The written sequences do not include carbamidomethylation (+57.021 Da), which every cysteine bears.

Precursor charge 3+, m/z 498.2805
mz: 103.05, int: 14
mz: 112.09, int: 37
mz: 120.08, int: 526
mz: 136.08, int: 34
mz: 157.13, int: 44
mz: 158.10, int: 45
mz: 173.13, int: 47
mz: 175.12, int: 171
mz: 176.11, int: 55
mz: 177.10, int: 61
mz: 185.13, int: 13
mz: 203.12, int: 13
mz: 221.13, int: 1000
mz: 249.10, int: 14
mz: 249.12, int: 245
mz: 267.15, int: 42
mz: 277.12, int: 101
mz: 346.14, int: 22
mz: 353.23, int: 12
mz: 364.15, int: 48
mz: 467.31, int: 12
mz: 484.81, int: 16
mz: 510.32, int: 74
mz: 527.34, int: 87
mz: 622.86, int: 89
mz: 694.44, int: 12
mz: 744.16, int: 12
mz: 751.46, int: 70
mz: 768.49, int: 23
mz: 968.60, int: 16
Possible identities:
#1 TFFESIGAIPVRR	highly likely, 90%
PTMs: none
Molecular formula: C69H109N19O18
Calculated mass: 1491.8198 Da
Precursor error: -0.1 ppm
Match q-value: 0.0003
Observed mass: 1491.820 Da
Assignments: y1 +R 175.12, y4 +PVR 527.34, y7 +GAI 768.49, y9 +SI 968.60, y9^2 484.81, y11^2 +FE 622.86, b2 +TF 249.12, y1-NH3 158.10, y4-NH3 510.32, y6-NH3 694.44, y7-NH3 751.46, a2 221.13, int AI-CO 157.13, int AI 185.13, int FE 277.12, int FES-H2O 346.14, int PVR 353.23, int FES 364.15, imm(R-NH3) 112.09, imm(F) 120.08

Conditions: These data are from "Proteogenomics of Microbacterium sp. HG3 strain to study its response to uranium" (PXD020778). Taxonomy: Microbacterium sp. Sample conditions: strain: HG3. The enzyme used for digestion was trypsin. Data were collected on Q Exactive HF.